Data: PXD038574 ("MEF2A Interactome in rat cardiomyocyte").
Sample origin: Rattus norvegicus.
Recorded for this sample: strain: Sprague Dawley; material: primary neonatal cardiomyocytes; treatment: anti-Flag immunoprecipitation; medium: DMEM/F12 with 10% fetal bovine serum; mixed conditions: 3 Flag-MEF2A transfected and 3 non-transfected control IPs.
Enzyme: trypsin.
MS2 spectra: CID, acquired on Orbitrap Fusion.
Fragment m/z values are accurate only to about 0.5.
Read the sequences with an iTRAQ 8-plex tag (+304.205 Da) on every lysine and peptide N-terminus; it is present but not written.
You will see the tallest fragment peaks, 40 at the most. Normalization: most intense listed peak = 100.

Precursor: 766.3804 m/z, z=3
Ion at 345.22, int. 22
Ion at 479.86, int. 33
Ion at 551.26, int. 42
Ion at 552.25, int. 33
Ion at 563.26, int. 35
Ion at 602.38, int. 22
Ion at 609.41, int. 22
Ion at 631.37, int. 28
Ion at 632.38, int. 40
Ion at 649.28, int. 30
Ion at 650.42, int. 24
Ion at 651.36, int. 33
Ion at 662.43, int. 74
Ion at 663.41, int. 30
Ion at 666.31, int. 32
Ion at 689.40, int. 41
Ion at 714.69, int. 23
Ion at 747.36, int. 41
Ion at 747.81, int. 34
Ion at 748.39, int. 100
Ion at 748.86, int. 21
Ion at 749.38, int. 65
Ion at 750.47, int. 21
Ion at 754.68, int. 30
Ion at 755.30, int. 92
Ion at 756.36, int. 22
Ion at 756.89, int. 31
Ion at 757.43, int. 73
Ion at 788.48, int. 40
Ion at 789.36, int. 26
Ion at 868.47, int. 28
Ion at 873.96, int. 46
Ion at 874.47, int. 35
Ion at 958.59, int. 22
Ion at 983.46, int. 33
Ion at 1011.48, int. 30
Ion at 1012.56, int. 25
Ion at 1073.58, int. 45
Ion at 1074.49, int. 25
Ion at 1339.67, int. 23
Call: MN(+0.98)GFIDQIDGIVHFETR
Confidence: almost certain, 98%
Close rivals: n/a
PTMs: deamidation on N2 | Elemental formula: C95[13C]7H157N26[15N]O31S | Monoisotopic mass: 2296.1465 Da | Share of listed intensity explained: 36% | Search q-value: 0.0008 | Organism: Rattus norvegicus | Measured neutral mass: 2296.119 Da
Peak assignments:
  689.40 y5
  345.22 y5(2+)
  788.48 y6
  958.59 y8
  479.86 y8(2+)
  1073.58 y9
  551.26 b2
  868.47 b5
  983.46 b6
  1339.67 b9
  1011.48 b15(2+)
  649.28 y11-NH3(2+) or y11-H2O(2+)
  755.30 b4 or b11(2+)
  789.36 y6 iso1
  1074.49 y9 iso1